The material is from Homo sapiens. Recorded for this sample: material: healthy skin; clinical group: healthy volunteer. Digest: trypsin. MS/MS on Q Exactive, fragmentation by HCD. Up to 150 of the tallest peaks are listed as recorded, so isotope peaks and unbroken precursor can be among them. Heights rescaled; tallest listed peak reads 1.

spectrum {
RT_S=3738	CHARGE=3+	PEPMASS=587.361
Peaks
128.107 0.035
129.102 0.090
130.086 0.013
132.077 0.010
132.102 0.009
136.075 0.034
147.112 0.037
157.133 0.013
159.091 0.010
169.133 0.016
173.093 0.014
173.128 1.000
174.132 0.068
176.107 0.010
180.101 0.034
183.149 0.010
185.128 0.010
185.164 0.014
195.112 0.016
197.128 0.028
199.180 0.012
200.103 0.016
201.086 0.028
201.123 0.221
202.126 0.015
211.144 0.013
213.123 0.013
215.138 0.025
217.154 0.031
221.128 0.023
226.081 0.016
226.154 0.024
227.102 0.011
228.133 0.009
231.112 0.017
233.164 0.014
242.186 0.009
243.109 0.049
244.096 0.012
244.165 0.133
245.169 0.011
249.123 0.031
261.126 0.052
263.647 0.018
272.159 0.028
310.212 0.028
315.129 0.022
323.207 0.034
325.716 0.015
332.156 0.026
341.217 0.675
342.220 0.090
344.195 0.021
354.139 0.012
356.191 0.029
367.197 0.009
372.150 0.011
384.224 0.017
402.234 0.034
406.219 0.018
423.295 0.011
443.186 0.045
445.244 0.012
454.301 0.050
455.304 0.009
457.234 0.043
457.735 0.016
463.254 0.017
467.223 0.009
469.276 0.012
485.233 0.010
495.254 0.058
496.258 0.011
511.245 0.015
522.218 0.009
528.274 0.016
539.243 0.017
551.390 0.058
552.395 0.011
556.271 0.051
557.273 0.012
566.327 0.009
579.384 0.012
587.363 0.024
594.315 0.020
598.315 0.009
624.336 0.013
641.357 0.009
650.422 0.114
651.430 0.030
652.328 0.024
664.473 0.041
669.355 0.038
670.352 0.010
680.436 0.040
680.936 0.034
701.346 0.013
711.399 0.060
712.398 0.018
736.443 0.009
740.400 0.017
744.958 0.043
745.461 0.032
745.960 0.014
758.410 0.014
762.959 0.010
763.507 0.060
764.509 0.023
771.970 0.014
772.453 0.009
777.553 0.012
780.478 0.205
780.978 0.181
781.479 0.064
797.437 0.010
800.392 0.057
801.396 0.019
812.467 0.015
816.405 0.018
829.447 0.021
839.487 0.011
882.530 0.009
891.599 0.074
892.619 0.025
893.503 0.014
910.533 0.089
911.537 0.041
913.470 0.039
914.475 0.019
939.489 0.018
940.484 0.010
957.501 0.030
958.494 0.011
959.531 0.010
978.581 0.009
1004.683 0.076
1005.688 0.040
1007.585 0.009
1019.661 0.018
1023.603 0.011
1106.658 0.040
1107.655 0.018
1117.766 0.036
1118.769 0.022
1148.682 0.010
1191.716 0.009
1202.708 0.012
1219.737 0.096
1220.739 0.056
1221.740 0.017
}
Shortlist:
  SLAENQLLKLPVLPPK, 99%
Modifications: none | Theoretical neutral mass: 1759.0608 Da | Cleavages seen: 12 of 15 | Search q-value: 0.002 | Protein: Mimecan (OGN, P20774) | Residues: 173-188 | Organism: Homo sapiens | Neutral mass: 1759.061 Da | Cleavage: one end was not made by the enzyme | Order not shown by the fragments: S1-L2, N5-Q6, P11-V12
Peak labels:
ion	m/z
a2	173.128
y3	341.217
b2	201.123
y14++	780.478
y14++ M+1	780.978
y2	244.165
y6	650.422
y1-H2O	129.102
y3 M+1	342.220
y9	1004.683
y8	891.599
a2 M+1	174.132
y14++ M+2	781.479
y7	763.507
y4	454.301
int NQ	243.109
int AENQ	443.186
y13++	744.958
y12++	680.436
y9 M+1	1005.688
y1	147.112
y10	1117.766
y3-H2O	323.207
y12++ M+1	680.936
y13++ M+1	745.461
y6 M+1	651.430
int NQL	356.191
int LPV	310.212
int PV	197.128
b3	272.159
int AE	201.086
y2-H2O	226.154
y7 M+1	764.509
int AEN	315.129
y10 M+1	1118.769
int PV-CO	169.133
int PP	195.112
b2 M+1	202.126
y6++	325.716
y13++ M+2	745.960
y14-NH3++	771.970
int LP	211.144
int LA-CO	157.133
y1-NH3	130.086
int ENQ-H2O	354.139
int NQLL	469.276
int LPVL	423.295
int ENQ	372.150
y2 M+1	245.169
int LP-CO	183.149
int ENQL	485.233
int LA	185.128
y13-NH3++	736.443
int LK	242.186
y4 M+1	455.304